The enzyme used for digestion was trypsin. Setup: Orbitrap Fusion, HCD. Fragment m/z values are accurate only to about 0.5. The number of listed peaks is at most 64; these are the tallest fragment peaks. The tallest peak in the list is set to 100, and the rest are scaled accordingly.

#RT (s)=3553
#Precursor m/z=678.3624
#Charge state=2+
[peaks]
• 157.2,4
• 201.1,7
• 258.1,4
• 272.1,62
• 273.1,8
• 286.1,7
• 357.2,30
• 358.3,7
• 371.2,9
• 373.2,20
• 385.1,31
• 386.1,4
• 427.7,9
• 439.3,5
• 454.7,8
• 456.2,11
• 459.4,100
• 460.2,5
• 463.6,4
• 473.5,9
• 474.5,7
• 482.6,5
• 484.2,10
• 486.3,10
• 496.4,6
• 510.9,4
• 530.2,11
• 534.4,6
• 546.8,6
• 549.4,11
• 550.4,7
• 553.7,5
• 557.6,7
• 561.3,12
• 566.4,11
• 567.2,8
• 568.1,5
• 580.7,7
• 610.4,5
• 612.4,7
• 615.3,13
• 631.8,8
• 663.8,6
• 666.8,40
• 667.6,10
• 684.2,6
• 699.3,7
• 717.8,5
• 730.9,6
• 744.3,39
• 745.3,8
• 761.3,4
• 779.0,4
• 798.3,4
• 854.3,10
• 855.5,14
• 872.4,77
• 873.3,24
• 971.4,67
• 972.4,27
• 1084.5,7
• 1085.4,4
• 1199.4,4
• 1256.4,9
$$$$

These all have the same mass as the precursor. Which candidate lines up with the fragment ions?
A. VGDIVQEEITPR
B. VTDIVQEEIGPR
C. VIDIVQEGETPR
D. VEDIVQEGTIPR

A (VGDIVQEEITPR).

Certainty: 99%
Fragment annotation: 272.1: y2 | 357.2: a4 | 373.2: y3 | 385.1: b4 | 386.1: b4 iso1 | 427.7: y7-H2O^2 | 456.2: a5 | 484.2: b5 | 486.3: y4 | 612.4: b6 | 615.3: y5 | 744.3: y6 | 745.3: y6 iso1 | 854.3: y7-H2O | 872.4: y7 | 873.3: y7 iso1 | 971.4: y8 | 972.4: y8 iso1 | 1199.4: y10 | 1256.4: y11